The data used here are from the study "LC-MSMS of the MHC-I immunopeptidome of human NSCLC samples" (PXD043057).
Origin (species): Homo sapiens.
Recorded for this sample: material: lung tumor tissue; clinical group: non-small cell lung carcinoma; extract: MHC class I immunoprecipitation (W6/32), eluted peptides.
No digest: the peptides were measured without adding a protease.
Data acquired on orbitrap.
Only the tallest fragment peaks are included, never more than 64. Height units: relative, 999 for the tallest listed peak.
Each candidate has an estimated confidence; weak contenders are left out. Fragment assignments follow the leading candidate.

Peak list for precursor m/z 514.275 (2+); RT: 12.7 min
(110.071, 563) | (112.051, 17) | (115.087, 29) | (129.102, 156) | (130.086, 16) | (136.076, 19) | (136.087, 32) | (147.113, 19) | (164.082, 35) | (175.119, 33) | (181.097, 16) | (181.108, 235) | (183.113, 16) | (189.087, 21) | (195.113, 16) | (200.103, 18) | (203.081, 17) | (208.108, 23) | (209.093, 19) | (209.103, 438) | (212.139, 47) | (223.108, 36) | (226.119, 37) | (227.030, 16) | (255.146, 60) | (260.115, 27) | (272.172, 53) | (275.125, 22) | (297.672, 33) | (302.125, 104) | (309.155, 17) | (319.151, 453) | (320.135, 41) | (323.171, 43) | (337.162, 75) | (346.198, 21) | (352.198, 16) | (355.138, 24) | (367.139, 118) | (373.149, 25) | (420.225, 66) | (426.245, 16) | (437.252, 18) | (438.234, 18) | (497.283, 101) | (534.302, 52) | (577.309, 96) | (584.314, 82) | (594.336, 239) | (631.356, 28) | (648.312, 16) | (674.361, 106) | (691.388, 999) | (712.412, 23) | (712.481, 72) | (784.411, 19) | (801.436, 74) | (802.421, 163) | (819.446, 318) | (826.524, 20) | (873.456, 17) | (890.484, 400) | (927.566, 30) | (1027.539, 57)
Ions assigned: y1 +R 175.119; y2 +P 272.172; y4 +PQ 497.283; y5 +P 594.336; y5 2+ 297.672; y6 +P 691.388; y6 2+ 346.198; y7 +Q 819.446; y8 +A 890.484; b2 +HA 209.103; b3 +Q 337.162; y2-NH3 255.146; y5-NH3 577.309; y6-NH3 674.361; y7-NH3 802.421; y8-NH3 873.456; b3-H2O 319.151; b3-NH3 320.135; a2 181.108; p 1027.539; int(PP) 195.113; int(AQ) 200.103; int(QP) 226.119; int(QPP) 323.171; int(QPPP) 420.225; Imm-H 110.071
Suggested sequence: HAQPPPQPR (0.99)
Mods: none
Intensity explained: 78%
Cleavages seen: 7 of 8
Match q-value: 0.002
Precursor neutral mass: 1026.535 Da
Order not fixed by the main ion series: P6-Q7